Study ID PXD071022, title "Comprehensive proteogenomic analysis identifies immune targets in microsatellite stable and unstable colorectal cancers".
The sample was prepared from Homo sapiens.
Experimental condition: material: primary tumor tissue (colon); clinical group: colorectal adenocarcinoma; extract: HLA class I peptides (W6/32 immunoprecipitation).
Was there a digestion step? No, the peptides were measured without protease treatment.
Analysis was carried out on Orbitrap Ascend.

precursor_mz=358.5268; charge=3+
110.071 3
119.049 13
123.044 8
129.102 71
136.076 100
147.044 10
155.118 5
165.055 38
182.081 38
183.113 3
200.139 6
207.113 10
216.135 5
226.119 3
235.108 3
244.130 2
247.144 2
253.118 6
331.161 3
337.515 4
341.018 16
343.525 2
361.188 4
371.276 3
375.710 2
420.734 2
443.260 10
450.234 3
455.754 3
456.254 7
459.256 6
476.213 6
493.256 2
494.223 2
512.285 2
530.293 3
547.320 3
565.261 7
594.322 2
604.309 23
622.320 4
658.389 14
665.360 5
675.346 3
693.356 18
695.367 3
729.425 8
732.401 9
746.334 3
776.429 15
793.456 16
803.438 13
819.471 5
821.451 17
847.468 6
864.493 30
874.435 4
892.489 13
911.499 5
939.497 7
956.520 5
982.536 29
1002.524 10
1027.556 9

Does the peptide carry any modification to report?
Modifications to report: none.

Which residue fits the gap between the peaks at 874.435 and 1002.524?
Measured gap 128.089 versus residue mass 128.095: a match to lysine (K).

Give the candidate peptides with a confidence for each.
AKKDSKYAY (prob. 0.99)

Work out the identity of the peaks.
182.081 [y1], 253.118 [y2], 746.334 [y6], 874.435 [y7], 1002.524 [y8], 200.139 [b2], 443.260 [b4], 530.293 [b5], 658.389 [b6], 821.451 [b7], 892.489 [b8], 235.108 [y2-H2O], 493.256 [y8-NH3++], 183.113 [b2-NH3], 512.285 [b5-H2O], 803.438 [b7-H2O], 793.456 [a7], 864.493 [a8], 331.161 [internal KDS], 450.234 [internal SKYA], 459.256 [internal KKDS], 494.223 [internal DSKY], 136.076 [Y immonium]